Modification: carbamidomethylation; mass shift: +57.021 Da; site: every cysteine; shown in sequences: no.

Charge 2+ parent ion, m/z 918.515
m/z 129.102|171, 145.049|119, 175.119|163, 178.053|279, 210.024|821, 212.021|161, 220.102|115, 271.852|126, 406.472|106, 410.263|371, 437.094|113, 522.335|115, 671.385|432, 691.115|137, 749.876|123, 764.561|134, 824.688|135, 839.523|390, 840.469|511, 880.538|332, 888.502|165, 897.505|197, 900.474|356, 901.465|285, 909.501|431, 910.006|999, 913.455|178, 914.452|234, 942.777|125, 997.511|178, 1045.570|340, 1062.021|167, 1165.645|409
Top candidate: KLTGRDPNDVRPIQAR (confidence 0.60)
Measured neutral mass: 1835.015 Da
Annotation: [(175.119, "y1"), (839.523, "y7"), (1165.645, "y10"), (671.385, "b6"), (997.511, "b9"), (910.006, "parent-NH3²⁺")]

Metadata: The study covers Homo sapiens and Mus musculus. The proteins were cleaved with trypsin. The measurements were made on Q Exactive.